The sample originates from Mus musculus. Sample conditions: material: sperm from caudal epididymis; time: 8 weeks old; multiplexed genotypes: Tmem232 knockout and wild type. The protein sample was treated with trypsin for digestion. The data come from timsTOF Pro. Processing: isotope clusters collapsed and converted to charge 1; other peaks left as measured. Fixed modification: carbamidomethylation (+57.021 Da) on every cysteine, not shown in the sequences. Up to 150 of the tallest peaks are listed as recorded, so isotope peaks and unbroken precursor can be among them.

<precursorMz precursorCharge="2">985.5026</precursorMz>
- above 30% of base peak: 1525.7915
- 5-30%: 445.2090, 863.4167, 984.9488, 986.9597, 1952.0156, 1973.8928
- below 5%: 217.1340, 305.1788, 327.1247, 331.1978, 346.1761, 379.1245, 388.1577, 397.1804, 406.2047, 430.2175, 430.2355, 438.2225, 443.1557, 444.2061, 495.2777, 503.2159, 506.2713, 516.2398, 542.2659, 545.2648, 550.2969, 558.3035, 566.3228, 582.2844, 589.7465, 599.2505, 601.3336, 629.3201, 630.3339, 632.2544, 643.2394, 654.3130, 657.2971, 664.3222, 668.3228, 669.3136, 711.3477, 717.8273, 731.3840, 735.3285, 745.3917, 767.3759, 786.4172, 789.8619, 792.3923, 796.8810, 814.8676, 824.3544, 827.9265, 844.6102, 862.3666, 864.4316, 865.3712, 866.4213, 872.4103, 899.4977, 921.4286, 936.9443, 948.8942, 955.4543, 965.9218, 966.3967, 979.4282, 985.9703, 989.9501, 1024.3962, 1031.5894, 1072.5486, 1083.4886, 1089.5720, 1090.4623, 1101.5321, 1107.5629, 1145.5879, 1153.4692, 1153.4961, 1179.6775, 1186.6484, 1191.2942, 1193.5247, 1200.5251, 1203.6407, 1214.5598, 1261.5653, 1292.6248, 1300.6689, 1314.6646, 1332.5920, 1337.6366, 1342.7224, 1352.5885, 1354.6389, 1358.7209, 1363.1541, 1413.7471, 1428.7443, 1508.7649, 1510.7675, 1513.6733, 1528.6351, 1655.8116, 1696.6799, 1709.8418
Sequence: MLAEPPQNLIAQSQSGTGK
Estimated confidence: fairly high, 90%
Modifications: none; Chemical formula: C83H140N24O29S; Theoretical neutral mass: 1968.9939 Da; Share of listed intensity explained: 43%; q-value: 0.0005; Precursor neutral mass: 1968.991 Da; Cleavage: one end was not made by the enzyme; Order taken from the database: M1-A3, P6-Q7, S13-G16, T17-K19
Fragment assignments:
305.1788  y3
664.3222  y7
792.3923  y8
863.4167  y9
1089.5720  y11
1203.6407  y12
1428.7443  y14
1525.7915  y15
827.9265  y16(2+)
445.2090  b4
542.2659  b5
767.3759  b7
1072.5486  y11-NH3
1314.6646  y13-NH3
1508.7649  y15-NH3
217.1340  a2
550.2969  PPQNL internal